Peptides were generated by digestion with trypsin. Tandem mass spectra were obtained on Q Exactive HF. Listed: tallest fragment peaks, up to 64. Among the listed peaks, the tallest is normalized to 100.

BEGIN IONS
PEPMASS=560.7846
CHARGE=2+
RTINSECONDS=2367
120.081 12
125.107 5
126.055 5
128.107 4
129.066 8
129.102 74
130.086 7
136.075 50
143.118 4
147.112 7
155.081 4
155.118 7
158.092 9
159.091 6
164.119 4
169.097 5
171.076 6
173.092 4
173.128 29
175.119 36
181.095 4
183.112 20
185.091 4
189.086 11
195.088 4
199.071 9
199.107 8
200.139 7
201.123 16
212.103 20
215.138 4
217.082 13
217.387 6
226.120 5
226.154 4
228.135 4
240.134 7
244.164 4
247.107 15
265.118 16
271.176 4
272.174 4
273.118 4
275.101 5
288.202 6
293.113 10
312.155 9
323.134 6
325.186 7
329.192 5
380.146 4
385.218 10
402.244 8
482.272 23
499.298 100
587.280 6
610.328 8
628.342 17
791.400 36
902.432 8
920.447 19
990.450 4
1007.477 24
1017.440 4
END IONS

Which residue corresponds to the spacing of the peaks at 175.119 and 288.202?
Observed difference: 113.083. Matching residue: leucine or isoleucine (L/I). Residue mass: 113.084.

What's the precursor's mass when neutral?
A neutral mass of 1119.555 Da follows from (m/z − 1.00728) × 2.

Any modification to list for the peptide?
Negative.

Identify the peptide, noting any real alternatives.
LSEYEPNLR - near certain, 99%

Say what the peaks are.
  499.298 y4
  136.075 Y immonium
  791.400 y6
  175.119 y1
  173.128 a2
  1007.477 y8
  482.272 y4-NH3
  183.112 b2-H2O
  212.103 int(PN)
  920.447 y7
  628.342 y5
  265.118 int(EY-CO)
  201.123 b2
  217.082 int(SE)
  189.086 int(SE-CO)
  293.113 int(EY)
  385.218 y3-NH3
  312.155 b3-H2O
  199.071 int(SE-H2O)
  158.092 y1-NH3
  610.328 y5-H2O
  402.244 y3
  902.432 y7-H2O
  200.139 int(NL-CO)
  325.186 int(PNL)
  288.202 y2
  275.101 int(EY-H2O)
  990.450 y8-NH3
  271.176 y2-NH3
  228.135 int(NL)
  380.146 int(SEY)

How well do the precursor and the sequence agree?
The mass error is -1.2 ppm, as the calculated m/z is 560.7853.

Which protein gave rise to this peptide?
Uncharacterized protein (ALT_4672, A0AAN4PJ48, Aspergillus lentulus), residues 60 to 68 (not unique: other genes encoding it, 1).